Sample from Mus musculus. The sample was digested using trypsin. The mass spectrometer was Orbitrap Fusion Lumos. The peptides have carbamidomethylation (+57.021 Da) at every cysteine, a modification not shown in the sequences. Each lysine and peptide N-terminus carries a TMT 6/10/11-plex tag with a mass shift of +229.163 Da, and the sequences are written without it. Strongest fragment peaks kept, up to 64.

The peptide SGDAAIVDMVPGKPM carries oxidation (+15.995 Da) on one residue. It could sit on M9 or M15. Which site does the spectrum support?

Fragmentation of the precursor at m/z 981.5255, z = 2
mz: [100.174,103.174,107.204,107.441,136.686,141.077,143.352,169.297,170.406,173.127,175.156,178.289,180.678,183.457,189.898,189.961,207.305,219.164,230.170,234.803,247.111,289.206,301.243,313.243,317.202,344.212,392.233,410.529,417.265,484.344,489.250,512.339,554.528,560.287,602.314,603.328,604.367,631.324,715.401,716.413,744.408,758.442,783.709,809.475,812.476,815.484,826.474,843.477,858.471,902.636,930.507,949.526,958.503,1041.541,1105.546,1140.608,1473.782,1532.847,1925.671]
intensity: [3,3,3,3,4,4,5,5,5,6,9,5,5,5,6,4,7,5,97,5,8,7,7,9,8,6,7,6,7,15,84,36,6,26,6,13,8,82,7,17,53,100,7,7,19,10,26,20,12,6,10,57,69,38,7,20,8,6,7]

A modification at M9 accounts for y_2 at 247.111, y_5 at 758.442 and b_13++ at 858.471, whereas one at M15 does not. It is on M9, making the peptide SGDAAIVDM(+15.99)VPGKPM.

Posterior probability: 0.99
Peaks accounted for:
m/z 230.17: intact tag
m/z 247.11: y_2
m/z 289.21: a_1
m/z 317.20: b_1
m/z 489.25: b_3
m/z 512.34: PGK internal
m/z 560.29: b_4
m/z 603.33: a_5
m/z 604.37: y_3
m/z 631.32: b_5
m/z 716.41: a_6
m/z 744.41: b_6
m/z 758.44: y_5
m/z 815.48: a_7
m/z 843.48: b_7
m/z 858.47: b_13++
m/z 930.51: a_8
m/z 949.53: parent-CH4SO++
m/z 958.50: b_8
m/z 1041.54: b_9-CH4SO
m/z 1105.55: b_9
m/z 1140.61: b_10-CH4SO